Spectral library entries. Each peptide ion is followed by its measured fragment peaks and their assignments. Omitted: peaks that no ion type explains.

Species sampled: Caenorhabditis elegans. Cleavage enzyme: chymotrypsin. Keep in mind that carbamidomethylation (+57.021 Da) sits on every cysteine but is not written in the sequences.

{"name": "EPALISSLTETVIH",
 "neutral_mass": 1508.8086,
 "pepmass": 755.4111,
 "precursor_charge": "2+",
 "mz_array": [156.077,157.134,169.097,185.128,199.108,201.124,209.092,227.103,251.151,269.161,280.130,282.182,298.140,314.135,332.146,368.230,383.230,389.204,393.214,395.266,411.225,431.215,469.278,506.298,598.320,699.369,812.452,899.484,968.503,986.514,1099.599,1212.685],
 "intensity_array": [10000,3825,2757,990,1691,1345,2256,1095,822,7519,2255,2872,2681,1331,959,1864,1737,959,7660,875,2976,1157,2872,2320,811,2792,1508,2971,1495,9586,3670,1040],
 "annotation": ["y1+","int(AL-CO)","int(PA)","int(AL)","a2+","int(IS)","b2-H2O+","b2+","y2-H2O+","y2+","b3-H2O+","int(PAL)","b3+","int(TET-H2O)","int(TET)","y3+","a4+","int(SSLT)","b4-H2O+","int(PALI)","b4+","int(SLTE)","y4+","b5-H2O+","y5+","y6+","y7+","y8+","y9-H2O+","y9+","y10+","y11+"]}
Certainty: almost certain

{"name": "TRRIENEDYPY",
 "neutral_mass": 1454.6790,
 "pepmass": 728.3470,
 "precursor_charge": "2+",
 "mz_array": [136.076,241.130,279.134,328.696,359.120,385.718,441.727,442.198,510.316,637.812,639.358,656.383,719.344,753.401,770.422,882.443,899.472,996.487,997.472,1014.499,1149.570,1160.534,1177.562],
 "intensity_array": [732,134,3589,328,201,240,229,513,144,367,251,146,351,327,148,208,988,517,2468,10000,220,1201,1057],
 "annotation": ["imm(Y)","b2-NH3+","y2+","b5++","int(NED)","b6++","b7-NH3++","y3+","b4-NH3+","b10++","b5-NH3+","b5+","precursor-H2O++","b6-NH3+","b6+","b7-NH3+","b7+","b8-H2O+","b8-NH3+","b8+","a9+","b9-NH3+","b9+"]}
Certainty: almost certain